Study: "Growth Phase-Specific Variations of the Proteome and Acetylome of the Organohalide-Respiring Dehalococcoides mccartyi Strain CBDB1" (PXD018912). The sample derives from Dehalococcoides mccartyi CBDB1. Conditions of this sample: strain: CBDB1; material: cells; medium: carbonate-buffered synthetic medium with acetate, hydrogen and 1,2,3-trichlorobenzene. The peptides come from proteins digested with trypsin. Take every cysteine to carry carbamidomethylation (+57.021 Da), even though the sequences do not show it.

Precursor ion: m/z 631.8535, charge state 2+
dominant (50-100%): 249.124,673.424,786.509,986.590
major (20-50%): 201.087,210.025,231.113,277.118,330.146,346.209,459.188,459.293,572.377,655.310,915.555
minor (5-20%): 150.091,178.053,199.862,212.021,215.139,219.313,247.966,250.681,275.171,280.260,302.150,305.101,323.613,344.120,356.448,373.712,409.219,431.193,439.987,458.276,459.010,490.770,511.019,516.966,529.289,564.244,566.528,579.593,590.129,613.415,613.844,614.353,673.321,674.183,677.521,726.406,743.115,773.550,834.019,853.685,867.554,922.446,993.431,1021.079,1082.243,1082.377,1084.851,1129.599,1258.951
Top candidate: EFAELTILAAGK 99%
Molecular formula: C58H95N13O18
Mass error: +0.5 ppm
Intensity explained: 58%
Backbone bonds with an ion: 8 of 11
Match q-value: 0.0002
Source protein: ATP synthase subunit b (atpF, Q3ZZU1)
Residues: 130-141
Protein's organism: Dehalococcoides mccartyi
Measured neutral mass: 1261.692 Da
Peak identities: 275.17 (y3), 346.21 (y4), 459.29 (y5), 572.38 (y6), 673.42 (y7), 786.51 (y8), 915.56 (y9), 458.28 (y9 2+), 986.59 (y10), 277.12 (b2), 330.15 (b3-H2O), 459.19 (b4-H2O), 673.32 (b6-H2O), 249.12 (a2), 201.09 (internal-AE), 215.14 (internal-LT)